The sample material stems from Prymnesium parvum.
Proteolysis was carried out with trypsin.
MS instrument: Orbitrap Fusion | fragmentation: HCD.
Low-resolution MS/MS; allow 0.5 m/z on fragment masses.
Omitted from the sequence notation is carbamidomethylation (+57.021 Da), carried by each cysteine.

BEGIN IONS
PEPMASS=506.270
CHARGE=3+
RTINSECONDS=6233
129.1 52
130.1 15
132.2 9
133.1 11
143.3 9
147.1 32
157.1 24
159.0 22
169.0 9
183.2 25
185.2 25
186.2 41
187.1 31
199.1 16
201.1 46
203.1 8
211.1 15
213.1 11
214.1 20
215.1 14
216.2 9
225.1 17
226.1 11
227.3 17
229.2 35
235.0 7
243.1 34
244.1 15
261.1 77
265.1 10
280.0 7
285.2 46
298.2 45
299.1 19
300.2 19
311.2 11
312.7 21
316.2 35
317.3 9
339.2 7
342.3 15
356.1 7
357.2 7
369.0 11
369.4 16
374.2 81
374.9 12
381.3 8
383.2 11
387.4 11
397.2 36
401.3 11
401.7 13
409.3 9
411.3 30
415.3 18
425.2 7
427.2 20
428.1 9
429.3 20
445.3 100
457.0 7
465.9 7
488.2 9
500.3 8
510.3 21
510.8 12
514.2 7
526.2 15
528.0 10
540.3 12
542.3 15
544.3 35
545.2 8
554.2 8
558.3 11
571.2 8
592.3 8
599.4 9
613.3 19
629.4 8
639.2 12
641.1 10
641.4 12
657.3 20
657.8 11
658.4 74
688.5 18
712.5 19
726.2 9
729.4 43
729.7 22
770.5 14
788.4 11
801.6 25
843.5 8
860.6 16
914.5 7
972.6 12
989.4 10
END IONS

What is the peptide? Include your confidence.
VESVLEMANVALNK
Probability correct: 99%

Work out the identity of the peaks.
m/z 147.1: y1
m/z 261.1: y2
m/z 374.2: y3
m/z 445.3: y4
m/z 544.3: y5
m/z 658.4: y6
m/z 729.4: y7
m/z 860.6: y8
m/z 229.2: b2
m/z 316.2: b3
m/z 788.4: b7
m/z 129.1: y1-H2O
m/z 243.1: y2-H2O
m/z 641.4: y6-NH3
m/z 592.3: y11-H2O 2+
m/z 211.1: b2-H2O
m/z 298.2: b3-H2O
m/z 397.2: b4-H2O
m/z 201.1: a2
m/z 545.2: y5 M+1

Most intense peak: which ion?
It is y4 at m/z 445.3: the last 4 residues (ALNK), charge 1+.

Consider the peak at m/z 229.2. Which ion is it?
Peak at m/z 229.2, assigned b2: the first 2 residues (VE), charge 1+.

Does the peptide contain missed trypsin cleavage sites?
It has none.

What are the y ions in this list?
y1, y2, y3, y4, y5, y6, y7 and y8.